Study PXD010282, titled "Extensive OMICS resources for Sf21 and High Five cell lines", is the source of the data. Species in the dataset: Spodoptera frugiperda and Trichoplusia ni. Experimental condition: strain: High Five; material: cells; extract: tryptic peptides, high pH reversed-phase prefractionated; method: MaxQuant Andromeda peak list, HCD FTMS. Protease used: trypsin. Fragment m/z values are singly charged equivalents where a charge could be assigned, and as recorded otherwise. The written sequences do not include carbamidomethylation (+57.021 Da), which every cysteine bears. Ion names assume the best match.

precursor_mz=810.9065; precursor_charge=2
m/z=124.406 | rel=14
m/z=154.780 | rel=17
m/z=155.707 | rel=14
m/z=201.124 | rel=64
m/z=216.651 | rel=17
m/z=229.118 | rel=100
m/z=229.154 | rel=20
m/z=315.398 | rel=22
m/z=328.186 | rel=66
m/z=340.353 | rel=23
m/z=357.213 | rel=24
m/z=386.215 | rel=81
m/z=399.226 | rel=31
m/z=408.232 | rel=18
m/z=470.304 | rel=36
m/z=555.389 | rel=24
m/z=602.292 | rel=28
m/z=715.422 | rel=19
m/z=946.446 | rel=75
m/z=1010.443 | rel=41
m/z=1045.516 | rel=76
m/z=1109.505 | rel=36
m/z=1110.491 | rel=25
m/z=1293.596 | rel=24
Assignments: [(386.215, "y3+ +PNR"), (602.292, "y5+ +SE"), (1010.443, "y8+ +NM(ox)F"), (1109.505, "y9+ +V"), (229.118, "b2+ +DL"), (328.186, "b3+ +V"), (399.226, "b4+ +A"), (201.124, "a2+")]
Rank 1: DLVALVNM(ox)FSEPNR, 99%
Formula: C70H113N19O23S
Matched intensity: 50%
Cleavages seen: 7 of 13
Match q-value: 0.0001
Observed mass: 1619.798 Da
Stretches of unproven order: D1-L2, N7-F9, S10-E11, P12-R14